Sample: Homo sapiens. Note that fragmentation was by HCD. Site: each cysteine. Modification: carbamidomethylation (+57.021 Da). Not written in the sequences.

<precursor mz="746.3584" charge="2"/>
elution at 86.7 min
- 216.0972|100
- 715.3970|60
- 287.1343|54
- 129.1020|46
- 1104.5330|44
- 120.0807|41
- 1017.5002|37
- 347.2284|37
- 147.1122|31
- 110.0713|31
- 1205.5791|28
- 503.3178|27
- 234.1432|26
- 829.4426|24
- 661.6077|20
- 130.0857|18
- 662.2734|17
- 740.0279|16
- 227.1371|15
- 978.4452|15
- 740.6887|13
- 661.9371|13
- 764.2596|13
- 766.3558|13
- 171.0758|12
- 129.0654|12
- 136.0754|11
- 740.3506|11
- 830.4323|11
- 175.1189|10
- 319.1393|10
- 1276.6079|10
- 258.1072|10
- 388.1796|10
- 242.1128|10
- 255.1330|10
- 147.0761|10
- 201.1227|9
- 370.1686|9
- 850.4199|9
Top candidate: TNATSGMNPDGVLSK
Confidence in the match: near certain
Next best: none in contention
Modified residues: none; Share of listed intensity explained: 63%; From protein: Disks large-associated protein 5 (DLGAP5, Q15398); Neutral mass: 1490.702 Da; Stretches of unproven order: T1-N2, G6-M7, P9-D10, G11-V12
Fragment assignments:
y1 147.11
y2 234.14
y3 347.23
y5 503.32
y7 715.40
y8 829.44
y10 1017.50
y11 1104.53
y12 1205.58
y13 1276.61
b2 216.10
b3 287.13
b4 388.18
y1-18 129.10
y1-17 130.09
b4-18 370.17
int(LS) 201.12